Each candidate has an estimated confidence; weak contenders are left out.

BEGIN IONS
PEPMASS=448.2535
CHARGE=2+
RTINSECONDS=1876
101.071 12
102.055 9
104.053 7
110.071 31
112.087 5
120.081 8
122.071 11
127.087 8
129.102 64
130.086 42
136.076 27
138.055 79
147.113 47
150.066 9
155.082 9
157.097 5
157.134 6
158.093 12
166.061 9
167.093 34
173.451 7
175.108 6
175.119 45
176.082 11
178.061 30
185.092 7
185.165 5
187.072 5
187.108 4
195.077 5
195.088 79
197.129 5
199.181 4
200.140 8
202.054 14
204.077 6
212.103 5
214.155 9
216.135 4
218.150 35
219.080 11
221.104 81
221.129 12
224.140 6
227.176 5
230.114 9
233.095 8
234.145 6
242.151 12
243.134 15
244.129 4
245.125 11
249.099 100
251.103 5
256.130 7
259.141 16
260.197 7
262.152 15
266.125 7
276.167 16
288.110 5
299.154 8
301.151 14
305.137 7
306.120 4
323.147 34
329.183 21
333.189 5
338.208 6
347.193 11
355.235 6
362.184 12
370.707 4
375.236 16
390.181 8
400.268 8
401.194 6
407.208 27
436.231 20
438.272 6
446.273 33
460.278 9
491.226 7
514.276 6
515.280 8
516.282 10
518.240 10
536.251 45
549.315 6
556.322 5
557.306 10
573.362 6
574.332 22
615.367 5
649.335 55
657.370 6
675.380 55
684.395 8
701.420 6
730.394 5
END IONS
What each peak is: imm Q (101.071), imm E (102.055), imm H (110.071), y1-H2O (129.102), y1-NH3 (130.086), y1 (147.113), a2 (167.093), b2 (195.088), y2-H2O (200.140), y2 (218.150), b3-H2O (305.137), b3-NH3 (306.120), b3 (323.147), y3-H2O (329.183), y3 (347.193), int(QLI) (355.235), b4 (436.231), y4 (460.278), b5 (549.315), y5 (573.362), y6-NH3 (684.395), y6 (701.420)
Potential peptides:
#1 GHQLIEAK (99%)
Elemental formula: C39H66N12O12; Calculated mass: 894.4923 Da; Error: +0.1 ppm; Intensity explained: 31%; Bond coverage: 6 of 7; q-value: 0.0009; From protein: Metallo-beta-lactamase domain protein (HMPREF0397_1186, D5RDA1); Protein positions: 121-128; Residues the ladder does not order: G1-H2

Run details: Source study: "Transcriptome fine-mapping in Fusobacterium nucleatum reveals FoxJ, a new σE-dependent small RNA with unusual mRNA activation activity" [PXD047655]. Species: Fusobacterium nucleatum subsp. nucleatum ATCC 23726. Enzyme: trypsin. Setup: Orbitrap Fusion, HCD.